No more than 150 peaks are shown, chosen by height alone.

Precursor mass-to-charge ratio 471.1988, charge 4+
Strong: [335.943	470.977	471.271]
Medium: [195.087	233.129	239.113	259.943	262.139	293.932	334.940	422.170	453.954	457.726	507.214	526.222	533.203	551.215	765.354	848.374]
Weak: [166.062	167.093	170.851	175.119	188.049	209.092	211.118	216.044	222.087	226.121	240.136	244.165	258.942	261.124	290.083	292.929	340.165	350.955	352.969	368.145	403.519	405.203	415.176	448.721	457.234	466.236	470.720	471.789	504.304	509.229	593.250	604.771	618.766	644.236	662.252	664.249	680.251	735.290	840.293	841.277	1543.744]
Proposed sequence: THTGEKPYQC(cam)EEC(cam)DK
Confidence: 99%
Alternatives: nothing close
Formula: C76H116N22O30S2
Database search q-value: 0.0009
Precursor neutral mass: 1880.766 Da
Residues whose order the peaks leave open: T1-H2, G4-E5, K6-Y8, D14-K15
Peak assignments:
mz,ion
262.139,y2
422.170,y3
551.215,y4
680.251,y5
840.293,y6
239.113,b2
340.165,b3
526.222,b5
457.726,b8(2+)
533.203,y4-18
662.252,y5-18
448.721,b8-18(2+)
593.250,b10-17(2+)
211.118,a2

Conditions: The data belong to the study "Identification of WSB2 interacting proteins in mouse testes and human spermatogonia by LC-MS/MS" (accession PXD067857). Organisms in this study: Homo sapiens and Mus musculus. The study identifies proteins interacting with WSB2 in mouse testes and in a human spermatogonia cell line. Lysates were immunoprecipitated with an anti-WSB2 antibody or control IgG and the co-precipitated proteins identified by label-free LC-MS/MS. Recorded for this sample: material: testis lysate; treatment: anti-WSB2 pull-down. Proteins were proteolysed with trypsin. The peptides were measured on Orbitrap Fusion Lumos. Fragment m/z values are singly charged equivalents where a charge could be assigned, and as recorded otherwise.